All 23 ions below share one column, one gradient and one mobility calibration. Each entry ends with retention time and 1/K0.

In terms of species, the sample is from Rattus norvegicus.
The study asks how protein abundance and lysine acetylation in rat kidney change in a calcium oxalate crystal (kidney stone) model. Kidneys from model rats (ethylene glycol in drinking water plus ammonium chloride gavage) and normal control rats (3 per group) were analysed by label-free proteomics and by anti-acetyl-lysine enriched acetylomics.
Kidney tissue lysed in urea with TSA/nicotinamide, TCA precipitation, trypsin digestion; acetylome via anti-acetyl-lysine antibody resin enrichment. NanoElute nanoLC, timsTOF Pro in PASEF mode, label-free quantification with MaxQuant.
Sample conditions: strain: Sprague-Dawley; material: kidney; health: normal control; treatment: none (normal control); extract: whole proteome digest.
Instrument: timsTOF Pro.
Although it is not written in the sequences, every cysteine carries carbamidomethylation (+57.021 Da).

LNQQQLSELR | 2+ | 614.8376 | 29.7 min | 0.974
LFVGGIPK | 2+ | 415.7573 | 43.2 min | 0.788
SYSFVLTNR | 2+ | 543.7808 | 43.4 min | 0.908
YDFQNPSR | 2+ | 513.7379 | 19.4 min | 0.859
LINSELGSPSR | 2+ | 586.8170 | 24.0 min | 0.894
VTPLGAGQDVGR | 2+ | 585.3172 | 22.5 min | 0.932
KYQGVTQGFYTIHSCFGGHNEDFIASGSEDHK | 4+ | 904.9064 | 47.4 min | 1.116
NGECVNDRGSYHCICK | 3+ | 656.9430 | 9.2 min | 0.918
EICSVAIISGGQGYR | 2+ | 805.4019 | 48.7 min | 1.058
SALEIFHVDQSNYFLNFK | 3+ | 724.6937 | 79.2 min | 0.991
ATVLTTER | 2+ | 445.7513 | 13.4 min | 0.822
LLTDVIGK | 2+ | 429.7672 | 41.3 min | 0.794
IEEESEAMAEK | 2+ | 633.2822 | 12.9 min | 0.944
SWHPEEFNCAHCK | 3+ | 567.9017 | 18.6 min | 0.861
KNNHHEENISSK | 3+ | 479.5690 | 4.1 min | 0.783
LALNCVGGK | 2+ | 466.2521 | 23.0 min | 0.811
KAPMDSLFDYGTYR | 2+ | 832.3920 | 56.5 min | 1.087
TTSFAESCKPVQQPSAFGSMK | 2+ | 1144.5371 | 37.0 min | 1.275
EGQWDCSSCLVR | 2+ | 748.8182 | 38.0 min | 1.014
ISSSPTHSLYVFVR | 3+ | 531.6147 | 49.2 min | 0.843
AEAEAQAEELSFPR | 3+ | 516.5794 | 42.7 min | 0.842
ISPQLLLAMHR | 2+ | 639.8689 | 55.1 min | 1.017
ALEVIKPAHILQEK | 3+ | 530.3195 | 38.8 min | 0.857